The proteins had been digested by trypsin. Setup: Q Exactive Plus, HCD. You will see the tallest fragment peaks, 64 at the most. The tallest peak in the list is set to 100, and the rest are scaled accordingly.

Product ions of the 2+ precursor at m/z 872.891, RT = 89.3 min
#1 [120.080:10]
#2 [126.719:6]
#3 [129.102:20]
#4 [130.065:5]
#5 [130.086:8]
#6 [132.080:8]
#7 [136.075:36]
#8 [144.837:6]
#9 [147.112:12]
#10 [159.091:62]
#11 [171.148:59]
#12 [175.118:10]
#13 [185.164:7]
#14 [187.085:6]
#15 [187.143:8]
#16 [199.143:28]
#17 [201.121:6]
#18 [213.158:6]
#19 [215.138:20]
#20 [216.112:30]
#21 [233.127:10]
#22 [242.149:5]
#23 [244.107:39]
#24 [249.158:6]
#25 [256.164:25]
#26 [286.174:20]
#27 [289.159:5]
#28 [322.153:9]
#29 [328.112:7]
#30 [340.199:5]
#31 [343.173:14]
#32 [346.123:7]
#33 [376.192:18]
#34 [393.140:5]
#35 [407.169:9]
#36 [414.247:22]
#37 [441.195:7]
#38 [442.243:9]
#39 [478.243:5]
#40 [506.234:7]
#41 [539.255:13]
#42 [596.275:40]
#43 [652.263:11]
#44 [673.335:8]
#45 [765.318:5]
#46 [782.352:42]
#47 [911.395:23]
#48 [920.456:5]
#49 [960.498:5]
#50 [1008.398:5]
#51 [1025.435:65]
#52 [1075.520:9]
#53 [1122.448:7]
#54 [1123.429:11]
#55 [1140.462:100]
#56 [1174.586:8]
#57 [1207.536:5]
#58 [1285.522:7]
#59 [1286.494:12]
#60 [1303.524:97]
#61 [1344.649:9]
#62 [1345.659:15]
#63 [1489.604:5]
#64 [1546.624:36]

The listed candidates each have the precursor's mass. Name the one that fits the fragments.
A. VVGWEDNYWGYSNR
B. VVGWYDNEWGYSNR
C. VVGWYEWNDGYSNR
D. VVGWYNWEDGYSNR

B = VVGWYDNEWGYSNR.

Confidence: almost certain, 99%
Assignments: 1140.462 [y9] | 1303.524 [y10] | 1025.435 [y8] | 159.091 [immonium W] | 171.148 [a2] | 782.352 [y6] | 596.275 [y5] | 244.107 [int(GW)] | 1546.624 [y12] | 136.075 [immonium Y] | 216.112 [int(GW-CO)] | 199.143 [b2] | 256.164 [b3] | 911.395 [y7] | 414.247 [a4] | 376.192 [y3] | 343.173 [int(VGW)] | 539.255 [y4] | 1286.494 [y10-NH3] | 1123.429 [y9-NH3] | 652.263 [y10++] | 175.118 [y1] | 407.169 [int(GWY)] | 442.243 [b4] | 506.234 [int(VGWY)] | 1122.448 [y9-H2O] | 1285.522 [y10-H2O] | 1489.604 [y11] | 393.140 [int(YDN)] | 289.159 [y2]